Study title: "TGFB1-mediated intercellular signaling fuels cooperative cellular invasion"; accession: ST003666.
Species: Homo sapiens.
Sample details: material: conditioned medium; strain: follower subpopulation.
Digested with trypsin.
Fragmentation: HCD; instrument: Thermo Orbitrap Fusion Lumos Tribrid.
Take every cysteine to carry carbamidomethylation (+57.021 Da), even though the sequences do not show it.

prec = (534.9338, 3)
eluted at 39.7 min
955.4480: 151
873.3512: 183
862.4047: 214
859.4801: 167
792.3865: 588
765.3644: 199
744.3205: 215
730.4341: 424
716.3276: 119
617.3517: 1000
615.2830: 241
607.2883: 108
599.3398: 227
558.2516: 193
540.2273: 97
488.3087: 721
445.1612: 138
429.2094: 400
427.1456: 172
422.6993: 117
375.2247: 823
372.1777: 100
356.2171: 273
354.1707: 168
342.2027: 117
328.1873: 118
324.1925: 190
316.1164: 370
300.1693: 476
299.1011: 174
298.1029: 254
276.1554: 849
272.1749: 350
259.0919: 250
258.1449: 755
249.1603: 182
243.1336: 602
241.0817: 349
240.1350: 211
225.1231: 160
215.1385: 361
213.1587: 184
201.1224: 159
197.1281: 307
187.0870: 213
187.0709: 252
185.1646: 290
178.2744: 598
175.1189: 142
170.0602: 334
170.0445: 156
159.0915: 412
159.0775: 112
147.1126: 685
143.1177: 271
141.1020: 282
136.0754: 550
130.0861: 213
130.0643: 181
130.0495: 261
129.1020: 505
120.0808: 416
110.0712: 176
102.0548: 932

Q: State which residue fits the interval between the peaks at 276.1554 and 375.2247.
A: Observed 99.0693, residue mass 99.0684, matched to valine (V).

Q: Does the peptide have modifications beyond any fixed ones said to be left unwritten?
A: No, there is none to report.

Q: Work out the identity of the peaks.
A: 102.0548 is imm(E), 129.1020 is y1-18, 130.0861 is y1-17, 147.1126 is y1, 159.0775 is EG-28 internal, 159.0915 is imm(W), 185.1646 is LV-28 internal, 187.0709 is EG internal, 213.1587 is LV internal, 215.1385 is EL-28 internal, 225.1231 is EL-18 internal, 241.0817 is EE-18 internal, 243.1336 is EL internal, 258.1449 is y2-18, 259.0919 is EE internal, 272.1749 is a2, 276.1554 is y2, 298.1029 is EEG-18 internal, 300.1693 is b2, 316.1164 is EEG internal, 324.1925 is ELV-18 internal, 342.2027 is ELV internal, 356.2171 is LEL internal, 372.1777 is EEL internal, 375.2247 is y3, 429.2094 is b3, 488.3087 is y4, 558.2516 is b4, 599.3398 is y5-18, 615.2830 is b5, 617.3517 is y5, 716.3276 is a6, 730.4341 is y6, 744.3205 is b6, 859.4801 is y7, 873.3512 is b7

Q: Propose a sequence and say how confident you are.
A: LWEEGEELELVEK
Estimated probability: 99%

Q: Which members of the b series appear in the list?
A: b2, b3, b4, b5, b6 and b7.

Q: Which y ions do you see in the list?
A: y1, y2, y3, y4, y5, y6 and y7.